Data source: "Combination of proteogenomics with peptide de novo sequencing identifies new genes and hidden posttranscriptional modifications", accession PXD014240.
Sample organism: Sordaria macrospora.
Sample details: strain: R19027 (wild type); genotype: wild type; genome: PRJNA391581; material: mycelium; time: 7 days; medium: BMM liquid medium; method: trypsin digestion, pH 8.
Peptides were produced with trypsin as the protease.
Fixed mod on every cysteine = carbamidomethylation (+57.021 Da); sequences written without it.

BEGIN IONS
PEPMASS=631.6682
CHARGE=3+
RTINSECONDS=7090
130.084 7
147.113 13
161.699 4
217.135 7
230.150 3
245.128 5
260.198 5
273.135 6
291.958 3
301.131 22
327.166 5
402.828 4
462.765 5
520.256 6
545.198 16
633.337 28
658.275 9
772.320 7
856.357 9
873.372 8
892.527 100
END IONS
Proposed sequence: HYEDLNTKPFFAGLIK
Confidence in the match: 99%
PTMs: none
Mass error: -0.2 ppm
Share of listed intensity explained: 92%
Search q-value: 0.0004
From protein: Nucleoside diphosphate kinase (SMACR_04392, A0A8S8ZKY4)
Residues: 177-192
Species: Sordaria macrospora
Observed mass: 1891.983 Da
Residues the ladder does not order: H1-Y2, E3-D4, P9-L14
What each peak is:
147.11 y1
260.20 y2
892.53 y8
301.13 b2
545.20 b4
658.28 b5
772.32 b6
873.37 b7
130.08 y1-NH3
856.36 b7-NH3
273.14 a2
217.14 internal-PF-CO
230.15 internal-TK
245.13 internal-PF
520.26 internal-PFFAG
633.34 internal-PFFAGL